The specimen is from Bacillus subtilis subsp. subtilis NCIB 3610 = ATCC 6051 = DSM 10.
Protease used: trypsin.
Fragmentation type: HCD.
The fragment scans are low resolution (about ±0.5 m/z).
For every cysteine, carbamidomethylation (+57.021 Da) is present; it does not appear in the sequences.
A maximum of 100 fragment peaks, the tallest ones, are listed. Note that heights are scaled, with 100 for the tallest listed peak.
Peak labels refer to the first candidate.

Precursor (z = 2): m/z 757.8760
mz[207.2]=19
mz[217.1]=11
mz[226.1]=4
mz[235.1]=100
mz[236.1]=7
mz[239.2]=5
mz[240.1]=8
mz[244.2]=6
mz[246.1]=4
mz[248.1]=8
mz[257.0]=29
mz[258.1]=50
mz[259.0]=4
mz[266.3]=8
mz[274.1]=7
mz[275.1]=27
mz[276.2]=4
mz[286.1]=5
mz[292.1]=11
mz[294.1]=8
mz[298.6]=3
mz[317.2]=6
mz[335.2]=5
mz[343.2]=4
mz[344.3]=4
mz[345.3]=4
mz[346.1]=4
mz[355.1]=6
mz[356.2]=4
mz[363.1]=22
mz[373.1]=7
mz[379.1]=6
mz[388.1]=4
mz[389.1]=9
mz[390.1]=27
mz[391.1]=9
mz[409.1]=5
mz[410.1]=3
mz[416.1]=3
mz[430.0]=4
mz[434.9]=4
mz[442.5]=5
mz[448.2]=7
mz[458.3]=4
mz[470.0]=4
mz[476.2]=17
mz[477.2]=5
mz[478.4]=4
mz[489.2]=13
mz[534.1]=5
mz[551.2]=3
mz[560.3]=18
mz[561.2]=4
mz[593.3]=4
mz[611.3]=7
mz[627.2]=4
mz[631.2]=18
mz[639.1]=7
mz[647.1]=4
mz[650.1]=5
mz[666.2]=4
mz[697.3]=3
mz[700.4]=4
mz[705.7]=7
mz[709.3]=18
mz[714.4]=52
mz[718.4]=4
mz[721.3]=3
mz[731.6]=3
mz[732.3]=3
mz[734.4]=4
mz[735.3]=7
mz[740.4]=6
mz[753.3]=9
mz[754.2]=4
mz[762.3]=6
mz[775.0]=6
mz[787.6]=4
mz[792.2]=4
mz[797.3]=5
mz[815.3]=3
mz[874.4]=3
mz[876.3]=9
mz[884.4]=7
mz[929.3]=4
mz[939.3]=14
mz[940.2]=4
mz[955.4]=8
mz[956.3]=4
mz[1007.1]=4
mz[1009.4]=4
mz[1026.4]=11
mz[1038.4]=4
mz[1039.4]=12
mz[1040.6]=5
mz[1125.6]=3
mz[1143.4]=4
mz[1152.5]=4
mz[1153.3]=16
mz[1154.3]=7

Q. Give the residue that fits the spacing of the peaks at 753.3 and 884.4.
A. The residue mass of methionine (M) is 131.0, which matches the gap of 131.1.

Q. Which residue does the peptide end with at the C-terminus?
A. K = lysine.

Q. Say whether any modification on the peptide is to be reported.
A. No, there is none to report.

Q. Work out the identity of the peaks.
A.
275.1 y2 +QK
390.1 y3 +D
489.2 y4 +V
560.3 y5 +A
631.2 y6 +A
762.3 y7 +M
876.3 y8 +N
1039.4 y9 +Y
1152.5 y10 +L
709.3 y13^2 +HGA
235.1 b2 +PH
292.1 b3 +G
363.1 b4 +A
476.2 b5 +L
753.3 b7 +YN
884.4 b8 +M
955.4 b9 +A
1026.4 b10 +A
1125.6 b11 +V
257.0 y2-H2O
258.1 y2-NH3
217.1 b2-H2O
274.1 b3-H2O
458.3 b5-H2O
735.3 b7-H2O
1009.4 b10-NH3
207.2 a2
448.2 a5
611.3 a6
391.1 y3 iso1
477.2 b5 iso1
561.2 y5 iso1
754.2 b7 iso1
956.3 b9 iso1

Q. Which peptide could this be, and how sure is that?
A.
1) PHGALYNMAAVDQK (prob. 99%)

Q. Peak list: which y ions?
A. y2, y3, y4, y5, y6, y7, y8, y9, y10 and y13.

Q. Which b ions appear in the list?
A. b2, b3, b4, b5, b7, b8, b9, b10 and b11.

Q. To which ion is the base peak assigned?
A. m/z 235.1: b2, the first 2 residues (PH), charge 1+.